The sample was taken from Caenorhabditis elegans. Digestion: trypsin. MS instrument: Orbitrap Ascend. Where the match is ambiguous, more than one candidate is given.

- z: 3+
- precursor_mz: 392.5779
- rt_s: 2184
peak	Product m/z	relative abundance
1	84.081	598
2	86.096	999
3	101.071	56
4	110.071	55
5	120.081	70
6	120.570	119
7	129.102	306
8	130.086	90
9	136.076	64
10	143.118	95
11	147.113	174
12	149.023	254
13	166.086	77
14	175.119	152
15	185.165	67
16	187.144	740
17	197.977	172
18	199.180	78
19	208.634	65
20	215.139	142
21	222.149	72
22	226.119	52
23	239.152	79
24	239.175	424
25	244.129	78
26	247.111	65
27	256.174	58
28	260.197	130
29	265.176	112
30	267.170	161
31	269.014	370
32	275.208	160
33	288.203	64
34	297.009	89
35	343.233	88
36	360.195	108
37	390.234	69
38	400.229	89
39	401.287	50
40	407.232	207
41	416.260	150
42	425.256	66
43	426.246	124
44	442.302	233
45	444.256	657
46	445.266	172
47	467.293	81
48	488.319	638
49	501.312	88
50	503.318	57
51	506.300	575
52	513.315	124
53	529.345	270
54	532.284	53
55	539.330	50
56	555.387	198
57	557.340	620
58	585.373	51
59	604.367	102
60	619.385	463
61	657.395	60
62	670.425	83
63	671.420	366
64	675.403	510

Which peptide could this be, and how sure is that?
VRSTIIVM(ox)LK, 99%

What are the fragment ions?
ion	m/z
y(1)	147.113
y(2)	260.197
y(3)	407.232
y(4)	506.300
y(5)	619.385
b(2)	256.174
b(4)	444.256
b(5)	557.340
b(6)	670.425
y(1)-H2O	129.102
y(1)-NH3	130.086
y(3)-CH4SO	343.233
y(4)-CH4SO	442.302
y(5)-CH4SO	555.387
b(2)-NH3	239.152
b(2)-NH3++	120.081
b(4)-H2O	426.246
b(5)-H2O	539.330
a(4)	416.260
a(5)	529.345
int. IVM(ox)	360.195
Imm-K-NH3	84.081
Imm-L/I	86.096

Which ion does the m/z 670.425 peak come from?
m/z 670.425 represents b(6), namely the first 6 residues (VRSTII), charge 1+.